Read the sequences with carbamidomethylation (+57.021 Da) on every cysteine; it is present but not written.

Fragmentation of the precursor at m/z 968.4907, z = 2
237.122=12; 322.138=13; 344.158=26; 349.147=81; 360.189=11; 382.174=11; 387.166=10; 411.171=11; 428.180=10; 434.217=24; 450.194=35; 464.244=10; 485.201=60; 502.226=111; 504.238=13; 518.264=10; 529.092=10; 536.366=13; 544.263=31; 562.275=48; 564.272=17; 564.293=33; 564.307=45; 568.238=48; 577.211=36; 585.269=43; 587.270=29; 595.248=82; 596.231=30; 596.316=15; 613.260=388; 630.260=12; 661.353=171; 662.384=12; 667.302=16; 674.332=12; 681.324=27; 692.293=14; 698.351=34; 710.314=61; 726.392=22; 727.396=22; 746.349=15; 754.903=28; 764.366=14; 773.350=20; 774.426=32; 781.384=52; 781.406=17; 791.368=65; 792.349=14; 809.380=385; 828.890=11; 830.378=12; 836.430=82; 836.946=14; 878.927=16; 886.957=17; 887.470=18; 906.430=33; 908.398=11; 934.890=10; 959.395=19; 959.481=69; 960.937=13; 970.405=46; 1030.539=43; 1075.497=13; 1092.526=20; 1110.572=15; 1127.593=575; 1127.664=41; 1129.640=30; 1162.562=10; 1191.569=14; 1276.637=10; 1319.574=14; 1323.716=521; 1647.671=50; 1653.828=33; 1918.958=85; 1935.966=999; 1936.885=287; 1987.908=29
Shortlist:
1. YTYGQPVPGQALVQVCR - 99%
Mods: only the fixed ones
Formula: C86H134N24O25S
Calculated monoisotopic mass: 1934.9673 Da
Mass error: -0.2 ppm
Explained intensity: 71%
Bond coverage: 11 of 16
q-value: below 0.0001
Precursor neutral mass: 1934.967 Da
Order taken from the database: G9-A11, L12-V13, V15-R17
Fragment annotation: 1935.97 (parent); 1127.59 (y10); 1323.72 (y12); 613.26 (b5); 809.38 (b7); 836.43 (y15(2+)); 595.25 (b5-18); 349.15 (int YGQ); 959.48 (parent-18(2+)); 791.37 (b7-18); 710.31 (b6); 485.20 (b4); 781.38 (a7); 562.28 (y4); 564.31 (y10(2+)); 585.27 (a5); 1030.54 (y9); 450.19 (int TYGQ); 906.43 (b8); 774.43 (y6); 544.26 (y4-18); 596.23 (b5-17); 754.90 (y14(2+)); 434.22 (y3); 726.39 (y13(2+)); 886.96 (y16(2+)); 1110.57 (y10-17); 792.35 (b7-17); 692.29 (b6-18); 322.14 (int TYG); 237.12 (a2); 1162.56 (b11); 428.18 (b3)

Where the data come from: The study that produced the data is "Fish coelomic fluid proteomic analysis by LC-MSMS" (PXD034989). Protease for the digest: trypsin. The spectra were recorded on timsTOF Pro.